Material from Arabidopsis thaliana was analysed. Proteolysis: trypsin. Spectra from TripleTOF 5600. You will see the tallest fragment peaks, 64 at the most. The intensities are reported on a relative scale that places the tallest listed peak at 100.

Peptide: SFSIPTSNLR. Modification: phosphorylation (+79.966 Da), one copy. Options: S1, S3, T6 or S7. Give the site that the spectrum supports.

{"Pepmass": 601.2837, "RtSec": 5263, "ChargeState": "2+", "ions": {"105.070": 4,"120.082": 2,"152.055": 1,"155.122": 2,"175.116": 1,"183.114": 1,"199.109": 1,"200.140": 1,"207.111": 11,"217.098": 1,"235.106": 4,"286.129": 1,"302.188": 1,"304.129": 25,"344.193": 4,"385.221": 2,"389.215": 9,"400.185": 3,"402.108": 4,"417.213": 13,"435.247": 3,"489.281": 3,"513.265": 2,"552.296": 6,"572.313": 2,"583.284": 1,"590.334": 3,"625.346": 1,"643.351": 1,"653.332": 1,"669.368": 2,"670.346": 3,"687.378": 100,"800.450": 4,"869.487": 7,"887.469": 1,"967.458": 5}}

With the modification on S3 there is a fit to b2 at 235.106 and y8 at 967.458; with it on S1 there is not. y6^2+ at 344.193, b3 at 402.108 and y6 at 687.378 will fit S3 but will not fit T6. The ion evidence from y6^2+ at 344.193, b3 at 402.108 and y6 at 687.378 matches a modified S3 and not a modification on S7. The site is S3, and the peptide is written SFS(ph)IPTSNLR.

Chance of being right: 0.99
Peak identities:
mz,ion
687.378,y6
304.129,b3-H3PO4
417.213,b4-H3PO4
207.111,a2
869.487,y8-H3PO4
552.296,precursor-H3PO4^2+
967.458,y8
235.106,b2
344.193,y6^2+
402.108,b3
800.450,y7
670.346,y6-NH3
489.281,y4
590.334,y5
435.247,y8-H3PO4^2+
400.185,int PTSN
385.221,y3-NH3
120.082,immonium F
669.368,y6-H2O
513.265,int PTSNL
572.313,y5-H2O
175.116,y1
217.098,b2-H2O
199.109,int PT